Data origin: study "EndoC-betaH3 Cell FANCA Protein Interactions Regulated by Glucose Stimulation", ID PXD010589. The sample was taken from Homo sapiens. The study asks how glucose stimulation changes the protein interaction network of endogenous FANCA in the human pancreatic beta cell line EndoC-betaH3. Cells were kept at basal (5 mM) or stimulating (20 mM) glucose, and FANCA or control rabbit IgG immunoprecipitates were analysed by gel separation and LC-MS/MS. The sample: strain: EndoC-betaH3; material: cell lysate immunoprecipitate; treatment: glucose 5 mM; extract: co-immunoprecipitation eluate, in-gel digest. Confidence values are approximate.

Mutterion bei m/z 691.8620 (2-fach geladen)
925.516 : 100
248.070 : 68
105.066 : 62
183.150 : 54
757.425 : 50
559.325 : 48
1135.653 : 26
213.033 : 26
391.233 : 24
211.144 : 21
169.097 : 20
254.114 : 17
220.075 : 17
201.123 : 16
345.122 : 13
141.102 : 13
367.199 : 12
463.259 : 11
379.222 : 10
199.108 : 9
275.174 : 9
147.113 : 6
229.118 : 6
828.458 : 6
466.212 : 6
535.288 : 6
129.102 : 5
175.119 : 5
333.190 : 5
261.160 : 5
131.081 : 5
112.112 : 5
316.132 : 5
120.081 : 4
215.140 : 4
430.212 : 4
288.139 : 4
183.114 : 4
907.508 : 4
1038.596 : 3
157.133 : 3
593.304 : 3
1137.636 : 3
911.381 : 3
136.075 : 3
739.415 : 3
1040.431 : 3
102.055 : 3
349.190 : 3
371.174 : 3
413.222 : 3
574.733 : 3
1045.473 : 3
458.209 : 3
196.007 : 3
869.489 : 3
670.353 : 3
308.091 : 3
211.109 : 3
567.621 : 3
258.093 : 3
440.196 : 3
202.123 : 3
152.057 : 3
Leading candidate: SC[Carbamidomethyl]PLPAPTPAPFK
Match confidence: near certain, 99%
Modifications: carbamidomethylation on C2
Precursor mass error: +2.2 ppm
Matched intensity: 70%
Bond coverage: 8 of 12
Source protein: von Willebrand factor A domain-containing protein 5B2 (VWA5B2, Q8N398)
Measured neutral mass: 1381.709 Da
Order taken from the database: S1-C2, P7-T8, P9-A10, P11-F12
Peak labels:
925.516 : 100 y(9)
248.070 : 68 b(2)
105.066 : 62 none
183.150 : 54 internal-PL-CO
757.425 : 50 y(7)
559.325 : 48 y(5)
1135.653 : 26 y(11)
213.033 : 26 none
391.233 : 24 y(3)
211.144 : 21 internal-PL
169.097 : 20 internal-PA
254.114 : 17 none
220.075 : 17 a(2)
201.123 : 16 none
345.122 : 13 b(3)
141.102 : 13 internal-PA-CO
367.199 : 12 internal-PAPT
463.259 : 11 y(9)++
379.222 : 10 y(7)++
199.108 : 9 internal-PT
275.174 : 9 none
147.113 : 6 y(1)
229.118 : 6 none
828.458 : 6 y(8)
466.212 : 6 none
535.288 : 6 internal-PAPTPA
129.102 : 5 y(1)-H2O
175.119 : 5 none
333.190 : 5 none
261.160 : 5 none
131.081 : 5 none
112.112 : 5 none
316.132 : 5 none
120.081 : 4 F immonium
215.140 : 4 none
430.212 : 4 a(4)
288.139 : 4 none
183.114 : 4 none
907.508 : 4 y(9)-H2O
1038.596 : 3 y(10)
157.133 : 3 none
593.304 : 3 none
1137.636 : 3 none
911.381 : 3 none
136.075 : 3 none
739.415 : 3 y(7)-H2O
1040.431 : 3 none
102.055 : 3 none
349.190 : 3 none
371.174 : 3 internal-C[Carbamidomethyl]PL
413.222 : 3 internal-PAPF
574.733 : 3 none
1045.473 : 3 none
458.209 : 3 b(4)
196.007 : 3 none
869.489 : 3 none
670.353 : 3 none
308.091 : 3 none
211.109 : 3 none
567.621 : 3 none
258.093 : 3 internal-C[Carbamidomethyl]P
440.196 : 3 b(4)-H2O
202.123 : 3 none
152.057 : 3 none